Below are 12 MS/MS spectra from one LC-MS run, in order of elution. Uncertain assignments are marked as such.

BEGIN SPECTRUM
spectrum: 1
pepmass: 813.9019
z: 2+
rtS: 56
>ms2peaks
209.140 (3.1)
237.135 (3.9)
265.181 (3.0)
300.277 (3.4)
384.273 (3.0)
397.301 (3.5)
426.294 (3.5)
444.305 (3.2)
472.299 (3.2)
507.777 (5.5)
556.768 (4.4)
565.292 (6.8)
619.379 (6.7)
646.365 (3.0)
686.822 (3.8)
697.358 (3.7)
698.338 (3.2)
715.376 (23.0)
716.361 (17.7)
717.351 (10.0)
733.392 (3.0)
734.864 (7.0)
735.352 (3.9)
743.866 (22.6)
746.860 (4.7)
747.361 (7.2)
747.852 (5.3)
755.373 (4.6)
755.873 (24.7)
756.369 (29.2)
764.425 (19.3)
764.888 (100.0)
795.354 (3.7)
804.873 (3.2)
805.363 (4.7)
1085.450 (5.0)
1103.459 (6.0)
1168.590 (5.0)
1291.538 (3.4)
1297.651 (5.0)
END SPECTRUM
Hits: {"K(+4.03)VELSES(+79.97)EEDK(+4.03)GGK(+4.03)": "weak, 45%", "K(+4.03)VELS(+79.97)ESEEDK(+4.03)GGK(+4.03)": "very weak, 35%"}
Positional isomers that this scan does not fully resolve.
Fragment annotation for the leading candidate: 265.181 [y3], 397.301 [y4], 747.852 [y13²⁺], 1168.590 [y11-H3PO4], 1297.651 [y12-H3PO4]

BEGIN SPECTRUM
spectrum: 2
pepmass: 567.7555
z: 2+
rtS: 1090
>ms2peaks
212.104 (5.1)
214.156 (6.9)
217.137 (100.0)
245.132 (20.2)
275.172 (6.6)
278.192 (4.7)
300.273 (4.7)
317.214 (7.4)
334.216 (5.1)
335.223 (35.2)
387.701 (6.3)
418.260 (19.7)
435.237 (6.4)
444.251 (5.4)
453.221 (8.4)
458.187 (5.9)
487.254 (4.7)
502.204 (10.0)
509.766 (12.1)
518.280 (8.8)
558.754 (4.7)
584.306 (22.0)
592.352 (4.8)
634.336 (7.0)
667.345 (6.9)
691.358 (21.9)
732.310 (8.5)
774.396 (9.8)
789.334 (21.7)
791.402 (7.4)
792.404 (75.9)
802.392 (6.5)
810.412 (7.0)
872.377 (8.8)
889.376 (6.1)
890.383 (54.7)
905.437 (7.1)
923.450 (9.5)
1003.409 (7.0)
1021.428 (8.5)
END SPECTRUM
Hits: {"LMTGSET(+79.97)PSK(+4.03)": "strong, 85%", "LMTGS(+79.97)ETPSK(+4.03)": "very weak, 10%"}
Positional isomers that this scan does not fully resolve.
Mass error: -1.1 ppm
Fragment annotation for the leading candidate: 217.137 [a2], 245.132 [b2], 317.214 [y3-H2O], 335.223 [y3], 418.260 [y4-H3PO4], 502.204 [y9-H2O²⁺], 558.754 [precursor-H2O²⁺], 634.336 [y6-H3PO4], 691.358 [y7-H3PO4], 732.310 [y6], 789.334 [y7], 792.404 [y8-H3PO4], 872.377 [y8-H2O], 890.383 [y8], 923.450 [y9-H3PO4], 1003.409 [y9-H2O], 1021.428 [y9]

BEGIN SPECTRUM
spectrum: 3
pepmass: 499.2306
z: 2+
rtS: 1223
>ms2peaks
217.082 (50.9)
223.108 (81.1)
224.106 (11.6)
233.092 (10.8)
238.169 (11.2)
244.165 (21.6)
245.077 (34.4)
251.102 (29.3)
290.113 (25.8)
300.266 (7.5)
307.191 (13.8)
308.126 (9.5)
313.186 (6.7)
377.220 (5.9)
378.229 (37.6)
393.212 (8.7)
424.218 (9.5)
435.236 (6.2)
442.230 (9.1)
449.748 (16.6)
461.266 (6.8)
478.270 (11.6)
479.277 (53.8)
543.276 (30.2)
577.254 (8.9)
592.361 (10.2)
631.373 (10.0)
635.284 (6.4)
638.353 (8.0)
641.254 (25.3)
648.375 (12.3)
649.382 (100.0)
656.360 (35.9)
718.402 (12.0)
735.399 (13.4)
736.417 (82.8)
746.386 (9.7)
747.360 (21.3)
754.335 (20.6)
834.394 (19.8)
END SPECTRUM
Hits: {"YSGLTAS(+79.97)SK(+4.03)": "strong, 85%", "YSGLTASS(+79.97)K(+4.03)": "very weak, 10%"}
Positional isomers that this scan does not fully resolve.
Mass error: -0.1 ppm
Fragment annotation for the leading candidate: 223.108 [a2], 233.092 [b2-H2O], 238.169 [y2], 251.102 [b2], 290.113 [b3-H2O], 307.191 [y3-H3PO4], 308.126 [b3], 378.229 [y4-H3PO4], 479.277 [y5-H3PO4], 577.254 [y5], 592.361 [y6-H3PO4], 649.382 [y7-H3PO4], 736.417 [y8-H3PO4], 747.360 [y7], 834.394 [y8]

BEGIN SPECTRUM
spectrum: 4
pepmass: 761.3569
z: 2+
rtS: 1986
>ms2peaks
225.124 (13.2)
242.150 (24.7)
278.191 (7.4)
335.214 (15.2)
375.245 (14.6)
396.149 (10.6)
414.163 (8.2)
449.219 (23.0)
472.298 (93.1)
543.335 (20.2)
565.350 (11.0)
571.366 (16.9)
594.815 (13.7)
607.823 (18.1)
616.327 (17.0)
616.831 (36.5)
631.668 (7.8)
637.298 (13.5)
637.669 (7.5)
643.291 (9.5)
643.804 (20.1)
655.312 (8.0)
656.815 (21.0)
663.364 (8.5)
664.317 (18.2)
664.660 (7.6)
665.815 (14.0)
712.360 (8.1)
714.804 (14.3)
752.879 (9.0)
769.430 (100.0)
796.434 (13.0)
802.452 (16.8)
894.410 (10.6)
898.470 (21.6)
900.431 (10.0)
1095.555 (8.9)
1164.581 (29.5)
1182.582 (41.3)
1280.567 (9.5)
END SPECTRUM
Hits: {"LQSS(+79.97)QEPEAPPPR(+6.02)": "moderate, 75%", "LQS(+79.97)SQEPEAPPPR(+6.02)": "very weak, 25%"}
Positional isomers that this scan does not fully resolve.
Fragment annotation for the leading candidate: 225.124 [b2-NH3], 242.150 [b2], 278.191 [y2], 375.245 [y3], 472.298 [y4], 543.335 [y5], 655.312 [b6-H3PO4], 712.360 [precursor-H3PO4²⁺], 769.430 [y7], 898.470 [y8], 1095.555 [y10-H3PO4], 1182.582 [y11-H3PO4], 1280.567 [y11]

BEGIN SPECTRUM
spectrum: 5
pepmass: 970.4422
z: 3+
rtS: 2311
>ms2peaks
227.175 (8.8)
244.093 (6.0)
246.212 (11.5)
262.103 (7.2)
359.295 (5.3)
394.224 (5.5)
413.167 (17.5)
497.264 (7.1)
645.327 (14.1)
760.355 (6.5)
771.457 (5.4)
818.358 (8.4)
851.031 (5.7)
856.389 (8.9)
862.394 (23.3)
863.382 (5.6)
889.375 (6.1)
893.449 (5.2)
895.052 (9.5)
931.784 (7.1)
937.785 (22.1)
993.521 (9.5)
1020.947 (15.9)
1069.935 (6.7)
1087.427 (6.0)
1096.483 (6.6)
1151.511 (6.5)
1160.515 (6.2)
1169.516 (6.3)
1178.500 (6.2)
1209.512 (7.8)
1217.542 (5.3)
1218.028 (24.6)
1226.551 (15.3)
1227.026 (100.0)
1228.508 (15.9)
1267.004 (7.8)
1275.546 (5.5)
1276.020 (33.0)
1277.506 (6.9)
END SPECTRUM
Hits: {"LLK(+4.03)PGEEPS(+79.97)EYTDEEDTK(+4.03)DHNK(+4.03)QD": "weak, 55%", "LLK(+4.03)PGEEPSEYT(+79.97)DEEDTK(+4.03)DHNK(+4.03)QD": "very weak, 35%"}
Positional isomers that this scan does not fully resolve.
Fragment annotation for the leading candidate: 227.175 [b2], 244.093 [y2-H2O], 246.212 [int LK(+4.03)], 262.103 [y2], 359.295 [b3], 394.224 [y3], 413.167 [int PGEE], 497.264 [y8²⁺], 645.327 [y5], 760.355 [y6], 771.457 [b7], 895.052 [y22³⁺], 937.785 [precursor-H3PO4³⁺], 993.521 [y8], 1020.947 [y17-H3PO4²⁺], 1069.935 [y17²⁺], 1178.500 [y20-H3PO4²⁺], 1227.026 [y21-H3PO4²⁺], 1267.004 [y21-H2O²⁺], 1276.020 [y21²⁺]

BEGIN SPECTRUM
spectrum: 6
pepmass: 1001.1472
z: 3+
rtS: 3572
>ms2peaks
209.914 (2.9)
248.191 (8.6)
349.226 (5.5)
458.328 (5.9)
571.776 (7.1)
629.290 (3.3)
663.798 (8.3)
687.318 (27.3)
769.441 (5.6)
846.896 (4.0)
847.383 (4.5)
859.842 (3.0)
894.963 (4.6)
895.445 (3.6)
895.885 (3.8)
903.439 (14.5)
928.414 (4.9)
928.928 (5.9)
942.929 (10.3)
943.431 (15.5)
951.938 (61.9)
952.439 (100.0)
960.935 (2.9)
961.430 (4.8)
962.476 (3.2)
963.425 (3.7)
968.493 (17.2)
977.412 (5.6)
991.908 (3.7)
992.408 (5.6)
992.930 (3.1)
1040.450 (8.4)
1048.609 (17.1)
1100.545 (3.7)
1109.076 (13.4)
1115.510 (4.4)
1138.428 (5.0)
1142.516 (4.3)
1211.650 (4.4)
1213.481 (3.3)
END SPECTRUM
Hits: {"YR(+6.02)EYS(+79.97)PPYAPSHQQYPPSHATPLPK(+4.03)": "strong, 90%"}
Mass error: -0.2 ppm
Fragment annotation: 248.191 [y2], 458.328 [y4], 687.318 [b5-H3PO4], 846.896 [b14-H3PO4²⁺], 894.963 [y16²⁺], 895.885 [b14²⁺], 928.414 [b15-H3PO4²⁺], 968.493 [precursor-H3PO4³⁺], 977.412 [b15²⁺], 1048.609 [y10], 1100.545 [y20-NH3²⁺], 1109.076 [y20²⁺], 1115.510 [b9-H3PO4], 1211.650 [y11], 1213.481 [b9]

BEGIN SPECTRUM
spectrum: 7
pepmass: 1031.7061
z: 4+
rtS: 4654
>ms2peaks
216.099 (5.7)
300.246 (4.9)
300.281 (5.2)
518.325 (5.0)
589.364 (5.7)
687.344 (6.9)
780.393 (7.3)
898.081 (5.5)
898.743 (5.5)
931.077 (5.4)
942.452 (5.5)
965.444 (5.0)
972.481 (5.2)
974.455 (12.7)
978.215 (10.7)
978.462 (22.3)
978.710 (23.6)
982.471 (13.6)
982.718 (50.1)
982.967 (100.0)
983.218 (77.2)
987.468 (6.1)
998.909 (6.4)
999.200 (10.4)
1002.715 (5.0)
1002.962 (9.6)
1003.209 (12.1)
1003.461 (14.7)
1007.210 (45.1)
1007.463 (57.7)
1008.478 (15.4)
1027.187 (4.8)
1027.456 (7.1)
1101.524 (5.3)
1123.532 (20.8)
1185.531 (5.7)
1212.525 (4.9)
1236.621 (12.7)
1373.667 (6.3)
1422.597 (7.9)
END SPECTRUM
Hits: {"K(+4.03)ELNSNHDGADET(+79.97)S(+79.97)EK(+4.03)EQQEAIEHIDEVQNEIDR(+6.02)": "weak, 45%", "K(+4.03)ELNS(+79.97)NHDGADETS(+79.97)EK(+4.03)EQQEAIEHIDEVQNEIDR(+6.02)": "very weak, 10%"}
Positional isomers that this scan does not fully resolve.
Fragment annotation for the leading candidate: 687.344 [y11²⁺], 780.393 [y6], 942.452 [b8], 972.481 [y16²⁺], 982.471 [b9-NH3], 1007.210 [precursor-H3PO4⁴⁺], 1007.463 [precursor-H3PO4⁴⁺+i], 1027.187 [precursor-H2O⁴⁺], 1027.456 [precursor-NH3⁴⁺], 1123.532 [y9], 1185.531 [b11], 1212.525 [y30³⁺], 1236.621 [y10], 1373.667 [y11]

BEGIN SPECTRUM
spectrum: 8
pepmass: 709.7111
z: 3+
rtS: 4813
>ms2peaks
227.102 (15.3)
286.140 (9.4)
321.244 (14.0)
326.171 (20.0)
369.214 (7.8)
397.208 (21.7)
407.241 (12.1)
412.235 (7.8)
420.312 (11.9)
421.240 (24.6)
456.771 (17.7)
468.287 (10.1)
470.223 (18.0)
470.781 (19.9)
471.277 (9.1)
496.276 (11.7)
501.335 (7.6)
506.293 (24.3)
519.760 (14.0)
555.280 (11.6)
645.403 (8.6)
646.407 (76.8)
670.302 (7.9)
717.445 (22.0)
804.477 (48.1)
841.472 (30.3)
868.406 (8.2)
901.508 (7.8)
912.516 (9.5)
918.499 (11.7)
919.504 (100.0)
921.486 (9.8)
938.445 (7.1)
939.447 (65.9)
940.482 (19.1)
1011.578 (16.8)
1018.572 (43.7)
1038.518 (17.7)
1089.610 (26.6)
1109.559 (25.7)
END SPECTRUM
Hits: {"S(+79.97)PSSK(+4.03)PSLAVAVDSAPEVAVK(+4.03)": "very weak, 30%", "SPS(+79.97)SK(+4.03)PSLAVAVDSAPEVAVK(+4.03)": "very weak, 25%", "SPSS(+79.97)K(+4.03)PSLAVAVDSAPEVAVK(+4.03)": "very weak, 25%", "SPSSK(+4.03)PS(+79.97)LAVAVDSAPEVAVK(+4.03)": "very weak, 15%"}
Positional isomers that this scan does not fully resolve.
Fragment annotation for the leading candidate: 227.102 [int PE], 286.140 [int AVD], 321.244 [y3], 326.171 [int PEV], 369.214 [int PSLA], 397.208 [int APEV], 420.312 [y4], 421.240 [b9-H3PO4²⁺], 470.223 [b9²⁺], 496.276 [int PEVAV], 506.293 [b11-H3PO4²⁺], 519.760 [b10²⁺], 555.280 [b11²⁺], 646.407 [y6], 717.445 [y7], 804.477 [y8], 841.472 [b9-H3PO4], 868.406 [b8], 919.504 [y9], 939.447 [b9], 1011.578 [b11-H3PO4], 1018.572 [y10], 1038.518 [b10], 1089.610 [y11], 1109.559 [b11]

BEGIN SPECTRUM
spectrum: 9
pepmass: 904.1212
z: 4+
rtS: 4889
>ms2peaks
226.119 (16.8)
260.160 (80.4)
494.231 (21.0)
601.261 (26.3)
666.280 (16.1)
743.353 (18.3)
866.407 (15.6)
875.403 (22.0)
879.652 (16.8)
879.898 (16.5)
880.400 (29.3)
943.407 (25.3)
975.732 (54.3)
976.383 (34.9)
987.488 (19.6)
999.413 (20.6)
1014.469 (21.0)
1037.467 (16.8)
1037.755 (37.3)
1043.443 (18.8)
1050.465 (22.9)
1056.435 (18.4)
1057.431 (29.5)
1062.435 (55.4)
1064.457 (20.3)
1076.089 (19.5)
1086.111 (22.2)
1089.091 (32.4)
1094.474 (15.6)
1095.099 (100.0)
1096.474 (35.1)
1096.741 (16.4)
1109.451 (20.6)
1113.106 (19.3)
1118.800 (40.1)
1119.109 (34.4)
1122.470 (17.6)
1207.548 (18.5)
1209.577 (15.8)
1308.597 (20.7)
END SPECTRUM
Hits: {"TR(+6.02)DDGDEEGLLTHS(+79.97)EEELEHSQDTDADDGALQ": "weak, 45%", "TR(+6.02)DDGDEEGLLTHSEEELEHS(+79.97)QDTDADDGALQ": "very weak, 30%", "TR(+6.02)DDGDEEGLLTHSEEELEHSQDT(+79.97)DADDGALQ": "very weak, 15%"}
Positional isomers that this scan does not fully resolve.
Fragment annotation for the leading candidate: 260.160 [y2], 494.231 [b4], 666.280 [b6], 975.732 [b25³⁺], 999.413 [b26³⁺], 1037.755 [b27³⁺], 1076.089 [b28³⁺], 1094.474 [b10], 1095.099 [b29³⁺], 1207.548 [b11], 1308.597 [b12]

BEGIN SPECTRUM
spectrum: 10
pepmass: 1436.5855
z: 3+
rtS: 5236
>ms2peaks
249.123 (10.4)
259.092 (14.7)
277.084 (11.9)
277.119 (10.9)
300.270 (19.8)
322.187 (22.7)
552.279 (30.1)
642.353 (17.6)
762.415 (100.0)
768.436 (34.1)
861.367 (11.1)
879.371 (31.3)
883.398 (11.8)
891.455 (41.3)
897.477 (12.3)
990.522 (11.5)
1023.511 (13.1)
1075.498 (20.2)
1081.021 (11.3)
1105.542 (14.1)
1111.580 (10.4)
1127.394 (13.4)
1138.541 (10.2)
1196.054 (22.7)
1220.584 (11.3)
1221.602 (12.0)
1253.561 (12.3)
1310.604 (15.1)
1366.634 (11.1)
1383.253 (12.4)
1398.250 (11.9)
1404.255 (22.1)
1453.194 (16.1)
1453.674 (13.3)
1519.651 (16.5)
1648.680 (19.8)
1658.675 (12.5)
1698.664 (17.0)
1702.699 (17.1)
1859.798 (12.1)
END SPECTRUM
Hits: {"M(+15.99)ES(+79.97)EGGADDSAEEGDLLDDDDNEDR(+6.02)GDDQLELIK(+4.03)DDEK(+4.03)": "very weak, 30%", "M(+15.99)ESEGGADDS(+79.97)AEEGDLLDDDDNEDR(+6.02)GDDQLELIK(+4.03)DDEK(+4.03)": "very weak, 30%"}
Positional isomers that this scan does not fully resolve.
Fragment annotation for the leading candidate: 277.084 [b2], 642.353 [y5], 1023.511 [y17²⁺], 1081.021 [y18²⁺], 1138.541 [y19²⁺], 1196.054 [y20²⁺], 1253.561 [y21²⁺], 1366.634 [y23²⁺], 1859.798 [y34-NH3²⁺]

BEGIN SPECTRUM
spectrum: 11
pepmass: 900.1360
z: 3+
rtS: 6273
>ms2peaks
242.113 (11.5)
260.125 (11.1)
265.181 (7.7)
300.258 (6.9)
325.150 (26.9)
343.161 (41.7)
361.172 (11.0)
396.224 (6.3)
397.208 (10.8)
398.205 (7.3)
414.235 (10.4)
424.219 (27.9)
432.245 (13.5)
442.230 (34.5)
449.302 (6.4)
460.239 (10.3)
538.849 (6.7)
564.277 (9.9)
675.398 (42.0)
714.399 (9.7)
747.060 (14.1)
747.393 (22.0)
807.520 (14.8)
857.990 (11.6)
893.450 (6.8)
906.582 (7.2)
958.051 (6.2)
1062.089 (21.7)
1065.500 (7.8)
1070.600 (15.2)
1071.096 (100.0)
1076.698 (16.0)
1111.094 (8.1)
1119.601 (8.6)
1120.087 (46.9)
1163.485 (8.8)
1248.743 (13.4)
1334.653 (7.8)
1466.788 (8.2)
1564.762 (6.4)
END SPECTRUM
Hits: {"TGTTVPESIHS(+79.97)FIGDGLVK(+4.03)PEALNK(+4.03)": "strong, 95%", "TGTTVPES(+79.97)IHSFIGDGLVK(+4.03)PEALNK(+4.03)": "very weak, 5%"}
Positional isomers that this scan does not fully resolve.
Mass error: -0.2 ppm
Fragment annotation for the leading candidate: 242.113 [b3-H2O], 260.125 [b3], 265.181 [y2], 343.161 [b4-H2O], 361.172 [b4], 432.245 [a5], 442.230 [b5-H2O], 449.302 [y4], 460.239 [b5], 538.849 [y10²⁺], 564.277 [int PESIH], 675.398 [y6], 807.520 [y7], 857.990 [y16-H3PO4²⁺], 906.582 [y8], 958.051 [y18-H3PO4²⁺], 1071.096 [y20-H3PO4²⁺], 1076.698 [y10], 1120.087 [y20²⁺], 1248.743 [y12]

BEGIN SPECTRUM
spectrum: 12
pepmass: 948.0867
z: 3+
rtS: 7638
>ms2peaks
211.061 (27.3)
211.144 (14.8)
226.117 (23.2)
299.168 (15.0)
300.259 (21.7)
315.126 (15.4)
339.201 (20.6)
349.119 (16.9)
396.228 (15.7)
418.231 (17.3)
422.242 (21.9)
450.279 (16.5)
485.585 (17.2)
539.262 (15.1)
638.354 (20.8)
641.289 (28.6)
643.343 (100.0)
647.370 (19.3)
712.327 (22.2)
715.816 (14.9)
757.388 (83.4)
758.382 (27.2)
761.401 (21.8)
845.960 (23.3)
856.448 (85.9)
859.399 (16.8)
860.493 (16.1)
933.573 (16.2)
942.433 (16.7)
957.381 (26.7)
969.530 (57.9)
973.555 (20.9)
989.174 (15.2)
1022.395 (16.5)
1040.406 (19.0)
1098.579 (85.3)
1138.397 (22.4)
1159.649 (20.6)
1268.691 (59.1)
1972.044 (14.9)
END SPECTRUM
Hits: {"S(+79.97)SGTASS(+79.97)VAFT(+79.97)PLQGLEIVNPQAAEK": "very weak, 15%", "S(+79.97)SGTAS(+79.97)SVAFT(+79.97)PLQGLEIVNPQAAEK": "very weak, 15%", "SS(+79.97)GTASS(+79.97)VAFT(+79.97)PLQGLEIVNPQAAEK": "very weak, 10%", "SSGTAS(+79.97)S(+79.97)VAFT(+79.97)PLQGLEIVNPQAAEK": "very weak, 10%"}
Positional isomers that this scan does not fully resolve.
Fragment annotation for the leading candidate: 211.144 [int PL], 226.117 [int PQ], 315.126 [b4-H3PO4], 339.201 [int PLQ], 396.228 [int PLQG], 418.231 [y4], 638.354 [int PLQGLE], 643.343 [y6], 757.388 [y7], 856.448 [y8], 957.381 [b10-H3PO4], 969.530 [y9], 1098.579 [y10], 1138.397 [b11-H3PO4], 1268.691 [y12]

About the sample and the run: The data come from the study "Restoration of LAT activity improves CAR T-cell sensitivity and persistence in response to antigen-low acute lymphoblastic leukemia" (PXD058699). The biological source of the sample is Homo sapiens. Conditions of this sample: strain: Jurkat (CD22BBz CAR clone) co-incubated with NALM6; material: cells; time: 15 min co-incubation; extract: phosphopeptides (TiO2 and Fe-NTA enrichment); fraction: high pH fraction 5. Digest: trypsin. The instrument was Q Exactive HF-X, and the fragmentation method was HCD.